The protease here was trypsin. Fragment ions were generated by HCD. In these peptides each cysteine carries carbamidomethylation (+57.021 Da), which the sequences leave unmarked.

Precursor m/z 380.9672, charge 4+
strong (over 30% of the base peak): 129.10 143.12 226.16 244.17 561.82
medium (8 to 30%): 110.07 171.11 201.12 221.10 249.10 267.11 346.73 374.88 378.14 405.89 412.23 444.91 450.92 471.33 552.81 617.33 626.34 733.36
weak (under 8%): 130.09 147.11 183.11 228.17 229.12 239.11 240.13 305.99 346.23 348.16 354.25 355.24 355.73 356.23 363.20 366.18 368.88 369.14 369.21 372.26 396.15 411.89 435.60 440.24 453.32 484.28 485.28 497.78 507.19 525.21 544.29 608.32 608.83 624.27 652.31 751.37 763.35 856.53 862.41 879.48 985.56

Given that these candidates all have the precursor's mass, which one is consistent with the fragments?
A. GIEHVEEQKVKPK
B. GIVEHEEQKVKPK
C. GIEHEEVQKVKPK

Selected: B, GIVEHEEQKVKPK. Matched b and y ions: 8 for A, 11 for B and 6 for C.

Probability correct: 0.99
Interpreted peaks:
110.07: imm H
129.10: y1-H2O
130.09: y1-NH3
143.12: a2
147.11: y1
171.11: b2
201.12: int VE-CO
226.16: y2-H2O
228.17: int KV
229.12: int VE
239.11: int EH-CO
244.17: y2
249.10: int EH-H2O
267.11: int EH
354.25: y3-H2O
355.73: y6-NH3^2
356.23: int QKV
366.18: int VEH
372.26: y3
374.88: y9^3
378.14: int EHE-H2O
396.15: int EHE
450.92: y11^3
453.32: y4-H2O
471.33: y4
484.28: y8-H2O^2
552.81: y9-H2O^2
561.82: y9^2
617.33: y10-H2O^2
626.34: y10^2
856.53: y7
985.56: y8